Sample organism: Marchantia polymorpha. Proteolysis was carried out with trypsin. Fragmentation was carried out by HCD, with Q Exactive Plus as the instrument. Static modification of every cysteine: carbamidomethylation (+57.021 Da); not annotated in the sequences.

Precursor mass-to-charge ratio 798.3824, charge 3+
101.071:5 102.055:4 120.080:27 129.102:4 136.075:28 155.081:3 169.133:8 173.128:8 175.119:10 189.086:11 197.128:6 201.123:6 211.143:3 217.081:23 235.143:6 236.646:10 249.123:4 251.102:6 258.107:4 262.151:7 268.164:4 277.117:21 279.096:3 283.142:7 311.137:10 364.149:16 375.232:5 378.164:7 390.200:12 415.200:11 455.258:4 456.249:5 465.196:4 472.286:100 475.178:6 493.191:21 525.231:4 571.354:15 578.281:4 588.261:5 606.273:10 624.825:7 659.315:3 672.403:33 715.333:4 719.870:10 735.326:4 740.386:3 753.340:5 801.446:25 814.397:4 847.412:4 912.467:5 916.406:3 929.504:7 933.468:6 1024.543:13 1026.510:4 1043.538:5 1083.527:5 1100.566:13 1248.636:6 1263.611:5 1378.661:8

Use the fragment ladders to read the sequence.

In neutral form, the 3+ precursor at m/z 798.3824 has a mass of 2392.125 Da.

The y ladder begins at 19.018 (water plus a proton) and is read from the C-terminus:
y1 175.119: +156.101 = R
y2 262.151: +87.032 = S
y3 375.232: +113.081 = L/I
y4 472.286: +97.054 = P
y5 571.354: +99.068 = V
y6 672.403: +101.049 = T
y7 801.446: +129.043 = E
y8 929.504: +128.058 = Q
y9 1043.538: +114.034 = N
y10 1100.566: +57.028 = G
y11 1263.611: +163.045 = Y
Whole peptide (MH+) minus the last y ion: 1129.52 = a gap, left open

The b-ion series, read from the N-terminus, with a start of 1.007 (one proton):
b2 217.081: +216.074 = a mass that would fit D + T, or E + S
b3 364.149: +147.068 = F
b4 493.191: +129.042 = E
b5 606.273: +113.082 = L/I
b6 753.340: +147.067 = F
b7 916.406: +163.066 = Y

The complement of y 1263.611 lies 214.12 from b 916.406: a mass that would fit L/I + T

So far the sequence reads {216.074}FELFY{214.12}YGNQETVPLSR, with masses in place of the unread parts. L stands for leucine or isoleucine, which have the same mass.

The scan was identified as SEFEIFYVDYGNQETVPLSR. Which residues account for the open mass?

216.074 = SE (calculated 216.075)
214.12 = VD (calculated 214.095)
Peptide mass: 2392.122 Da (calculated).

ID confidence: 0.99
Peak assignments:
* 175.119 = y1
* 262.151 = y2
* 375.232 = y3
* 472.286 = y4
* 236.646 = y4^2+
* 571.354 = y5
* 672.403 = y6
* 801.446 = y7
* 929.504 = y8
* 1043.538 = y9
* 1100.566 = y10
* 1263.611 = y11
* 1378.661 = y12
* 217.081 = b2
* 364.149 = b3
* 493.191 = b4
* 606.273 = b5
* 753.340 = b6
* 916.406 = b7
* 455.258 = y4-NH3
* 912.467 = y8-NH3
* 456.249 = y8-H2O^2+
* 1026.510 = y9-NH3
* 1083.527 = y10-NH3
* 475.178 = b4-H2O
* 588.261 = b5-H2O
* 735.326 = b6-H2O
* 189.086 = a2
* 465.196 = a4
* 578.281 = a5
* 169.133 = VP-CO internal
* 173.128 = TV-CO internal
* 197.128 = VP internal
* 201.123 = TV internal
* 211.143 = PL internal
* 249.123 = EF-CO internal
* 251.102 = DY-CO internal
* 258.107 = QE internal
* 277.117 = EF internal
* 279.096 = DY internal
* 283.142 = FY-CO internal
* 311.137 = FY internal
* 378.164 = YVD internal
* 390.200 = FEI internal
* 525.231 = FYVD internal
* 101.071 = Imm-Q
* 102.055 = Imm-E
* 120.080 = Imm-F
* 136.075 = Imm-Y